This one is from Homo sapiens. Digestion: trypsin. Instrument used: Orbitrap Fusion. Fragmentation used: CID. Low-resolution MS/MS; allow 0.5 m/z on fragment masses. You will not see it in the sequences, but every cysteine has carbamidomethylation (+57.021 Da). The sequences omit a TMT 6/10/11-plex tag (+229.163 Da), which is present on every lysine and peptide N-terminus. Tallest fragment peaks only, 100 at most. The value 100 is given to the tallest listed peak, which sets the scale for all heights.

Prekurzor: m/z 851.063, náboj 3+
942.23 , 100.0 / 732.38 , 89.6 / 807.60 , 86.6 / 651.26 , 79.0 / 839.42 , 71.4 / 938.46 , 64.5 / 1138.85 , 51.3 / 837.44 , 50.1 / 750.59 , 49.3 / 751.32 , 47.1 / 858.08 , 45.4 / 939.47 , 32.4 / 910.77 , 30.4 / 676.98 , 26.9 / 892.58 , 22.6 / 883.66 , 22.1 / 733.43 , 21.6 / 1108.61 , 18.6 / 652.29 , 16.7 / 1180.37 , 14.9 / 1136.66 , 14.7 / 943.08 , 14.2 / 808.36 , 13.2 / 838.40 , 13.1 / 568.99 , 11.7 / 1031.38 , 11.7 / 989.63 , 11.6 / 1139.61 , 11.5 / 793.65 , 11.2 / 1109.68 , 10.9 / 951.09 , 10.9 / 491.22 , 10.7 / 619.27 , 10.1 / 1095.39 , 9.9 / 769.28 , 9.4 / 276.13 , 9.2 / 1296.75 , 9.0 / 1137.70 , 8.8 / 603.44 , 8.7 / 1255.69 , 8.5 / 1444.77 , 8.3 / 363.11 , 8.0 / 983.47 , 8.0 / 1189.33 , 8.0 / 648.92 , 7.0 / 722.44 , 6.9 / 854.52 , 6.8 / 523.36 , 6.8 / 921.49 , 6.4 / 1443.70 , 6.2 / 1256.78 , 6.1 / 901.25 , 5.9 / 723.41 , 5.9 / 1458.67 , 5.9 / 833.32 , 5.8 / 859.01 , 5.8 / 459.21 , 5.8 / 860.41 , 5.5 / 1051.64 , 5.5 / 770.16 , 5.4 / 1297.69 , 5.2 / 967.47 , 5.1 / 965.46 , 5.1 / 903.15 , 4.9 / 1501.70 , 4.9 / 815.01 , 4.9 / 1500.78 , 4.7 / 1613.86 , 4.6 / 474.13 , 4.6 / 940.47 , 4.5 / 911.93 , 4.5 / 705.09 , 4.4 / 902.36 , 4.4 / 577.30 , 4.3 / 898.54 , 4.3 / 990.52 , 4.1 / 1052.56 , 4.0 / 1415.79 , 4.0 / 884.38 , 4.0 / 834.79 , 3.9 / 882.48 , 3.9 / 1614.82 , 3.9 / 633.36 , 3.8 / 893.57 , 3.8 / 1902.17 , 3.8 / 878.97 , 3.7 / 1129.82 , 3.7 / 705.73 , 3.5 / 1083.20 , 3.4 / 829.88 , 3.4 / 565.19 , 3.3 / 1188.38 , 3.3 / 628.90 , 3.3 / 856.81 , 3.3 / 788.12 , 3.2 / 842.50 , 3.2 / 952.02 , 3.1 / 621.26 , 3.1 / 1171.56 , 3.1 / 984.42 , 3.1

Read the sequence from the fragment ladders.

A neutral mass of 2550.167 Da follows from the precursor at m/z 851.063 with charge 3+.

y ions in order from the C-terminus, measured from water plus a proton (19.018):
y2 276.13: +257.11 = a gap that fits A + W, or C(+57.02) + P, or E + Q, or R + T (order open)
y3 363.11: +86.98 = S
y4 491.22: +128.11 = Q
y5 651.26: +160.04 = C(+57.02)
y6 750.59: +99.33 = V
y7 837.44: +86.85 = S
y8 938.46: +101.02 = T
y9 1051.64: +113.18 = L/I
y10 1108.61: +56.97 = G
y11 1255.69: +147.08 = F
y12 1415.79: +160.10 = C(+57.02)
Final y -> MH+: 1135.38 = a gap, not read here

Start at 1.007 (a proton) and follow the b series from the N-terminus:
b 459.21: +458.20 = a gap that fits D + N, or Q + T, after taking off the terminal +229.16 (order open)
b 619.27: +160.06 = C(+57.02)
b 732.38: +113.11 = L/I
b 989.63: +257.25 = a gap that fits A + W, or C(+57.02) + P, or E + Q, or R + T (order open)
b 1136.66: +147.03 = F
b 1296.75: +160.09 = C(+57.02)
b 1443.70: +146.95 = F
b 1500.78: +57.08 = G
b 1613.86: +113.08 = L/I

What the steps support is {458.20}CL{257.25}FCFGLTSVCQS{257.11}; they leave the rest open. Leu and Ile weigh the same, so both are written L.

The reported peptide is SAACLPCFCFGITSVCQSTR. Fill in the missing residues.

458.20 Da is (tmt)-SAA, whose residues add up to 458.269.
257.25 Da is PC(cam), whose residues add up to 257.083.
257.11 Da is TR, whose residues add up to 257.149.
The peptide's calculated mass is 2550.169 Da.

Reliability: very high, 99%
Marked peaks:
y2 +TR: 276.13
y3 +S: 363.11
y4 +Q: 491.22
y5 +C: 651.26
y6 +V: 750.59
y7 +S: 837.44
y8 +T: 938.46
y9 +I: 1051.64
y10 +G: 1108.61
y11 +F: 1255.69
y12 +C: 1415.79
y15^2 +PCF: 910.77
b3 +SAA: 459.21
b4 +C: 619.27
b5 +L: 732.38
b7 +PC: 989.63
b8 +F: 1136.66
b8^2: 568.99
b9 +C: 1296.75
b10 +F: 1443.70
b10^2: 722.44
b11 +G: 1500.78
b11^2: 751.32
b12 +I: 1613.86
b12^2: 807.60
b13^2 +T: 858.08
b15^2 +SV: 951.09
b16^2 +C: 1031.38
b17^2 +Q: 1095.39
b18^2 +S: 1138.85
b19^2 +T: 1189.33
y5-18: 633.36
y8-17: 921.49
b14-18^2: 892.58
b15-18^2: 942.23
b19-18^2: 1180.37
y5 iso1: 652.29
b5 iso1: 733.43
y7 iso1: 838.40
y8 iso1: 939.47
b7 iso1: 990.52
y9 iso1: 1052.56
y10 iso1: 1109.68
b8 iso1: 1137.70
y11 iso1: 1256.78
b9 iso1: 1297.69
b11 iso1: 1501.70
b12 iso1: 1614.82